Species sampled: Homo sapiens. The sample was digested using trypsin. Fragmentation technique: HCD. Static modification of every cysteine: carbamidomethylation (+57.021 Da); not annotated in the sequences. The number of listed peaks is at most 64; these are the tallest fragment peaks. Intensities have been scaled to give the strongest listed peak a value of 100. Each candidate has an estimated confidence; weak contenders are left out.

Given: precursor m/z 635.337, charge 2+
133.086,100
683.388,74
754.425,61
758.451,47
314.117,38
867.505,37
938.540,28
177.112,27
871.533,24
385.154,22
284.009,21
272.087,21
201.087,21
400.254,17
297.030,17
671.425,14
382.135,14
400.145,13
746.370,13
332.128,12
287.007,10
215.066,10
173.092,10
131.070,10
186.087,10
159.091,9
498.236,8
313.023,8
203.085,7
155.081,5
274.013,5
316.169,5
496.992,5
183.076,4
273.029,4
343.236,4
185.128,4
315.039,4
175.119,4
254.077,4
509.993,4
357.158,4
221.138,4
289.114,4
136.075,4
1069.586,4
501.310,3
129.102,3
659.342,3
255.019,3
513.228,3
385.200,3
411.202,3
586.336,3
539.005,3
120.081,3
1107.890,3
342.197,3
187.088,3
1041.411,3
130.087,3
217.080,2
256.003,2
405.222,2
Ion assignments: 343.24 [y3], 400.25 [y4], 586.34 [y5], 683.39 [y6], 342.20 [y6(2+)], 754.43 [y7], 867.51 [y8], 938.54 [y9], 1069.59 [y10], 201.09 [b2], 332.13 [b3], 129.10 [y1-H2O], 130.09 [y1-NH3], 183.08 [b2-H2O], 314.12 [b3-H2O], 385.15 [b4-H2O], 498.24 [b5-H2O], 173.09 [a2], 155.08 [internal GP], 185.13 [internal AL], 203.09 [internal AM], 316.17 [internal MAL], 159.09 [imm W]
Interpretation: EAMALAPWGPVK
Conf.: 0.99
Alternatives: none
Mods: none
Theoretical neutral mass: 1268.6587 Da
Share of listed intensity explained: 46%
Bond coverage: 8 of 11
Source protein: Zinc finger protein 35 (ZNF35, P13682)
Taxon: Homo sapiens
Observed mass: 1268.659 Da